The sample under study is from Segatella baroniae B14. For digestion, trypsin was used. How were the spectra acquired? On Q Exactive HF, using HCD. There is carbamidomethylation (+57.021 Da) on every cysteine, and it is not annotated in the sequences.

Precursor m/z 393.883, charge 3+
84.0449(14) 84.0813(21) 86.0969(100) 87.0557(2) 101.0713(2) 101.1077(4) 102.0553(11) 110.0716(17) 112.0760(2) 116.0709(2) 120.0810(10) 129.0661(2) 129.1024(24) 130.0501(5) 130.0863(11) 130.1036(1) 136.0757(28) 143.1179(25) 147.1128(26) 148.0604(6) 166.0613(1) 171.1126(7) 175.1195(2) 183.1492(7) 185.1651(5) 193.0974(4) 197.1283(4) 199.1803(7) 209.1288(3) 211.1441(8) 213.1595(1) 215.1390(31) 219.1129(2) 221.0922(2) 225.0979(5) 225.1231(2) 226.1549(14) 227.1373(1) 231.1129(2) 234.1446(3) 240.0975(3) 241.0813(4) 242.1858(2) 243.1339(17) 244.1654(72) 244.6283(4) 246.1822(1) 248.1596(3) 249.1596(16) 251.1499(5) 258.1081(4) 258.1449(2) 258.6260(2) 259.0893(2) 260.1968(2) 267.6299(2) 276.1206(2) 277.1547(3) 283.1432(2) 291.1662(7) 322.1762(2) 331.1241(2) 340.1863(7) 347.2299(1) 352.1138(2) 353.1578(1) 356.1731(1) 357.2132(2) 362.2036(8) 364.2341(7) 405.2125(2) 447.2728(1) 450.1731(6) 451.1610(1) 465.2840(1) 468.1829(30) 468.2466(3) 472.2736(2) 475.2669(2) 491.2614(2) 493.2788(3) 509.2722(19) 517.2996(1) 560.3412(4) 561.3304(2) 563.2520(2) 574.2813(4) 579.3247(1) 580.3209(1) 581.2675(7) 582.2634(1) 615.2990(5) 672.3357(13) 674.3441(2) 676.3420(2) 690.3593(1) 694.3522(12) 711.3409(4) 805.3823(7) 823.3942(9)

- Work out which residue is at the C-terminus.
  Lysine [K].

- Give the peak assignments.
  86.0969 (immonium L/I); 244.1654 (y2); 215.1390 (a2); 468.1829 (internal HSQD); 147.1128 (y1); 129.1024 (y1-H2O); 84.0813 (immonium K-NH3); 110.0716 (immonium H); 243.1339 (b2); 84.0449 (immonium E-H2O); 226.1549 (y2-H2O); 102.0553 (immonium E); 130.0863 (y1-NH3); 364.2341 (internal LIH); 574.2813 (y5); 101.1077 (immonium K); 711.3409 (y6); 493.2788 (internal ELIH); 331.1241 (internal SQD); 101.0713 (immonium Q); 225.1231 (b2-H2O); 356.1731 (y6²⁺); 227.1373 (y2-NH3); 353.1578 (internal HSQ)

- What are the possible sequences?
  LELIHSQDPK
ID confidence: 98%

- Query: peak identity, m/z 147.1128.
  Assignment for m/z 147.1128: y1, i.e. the last residue (K), charge 1+.

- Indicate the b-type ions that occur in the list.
  b2.

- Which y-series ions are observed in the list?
  y1, y2, y5 and y6.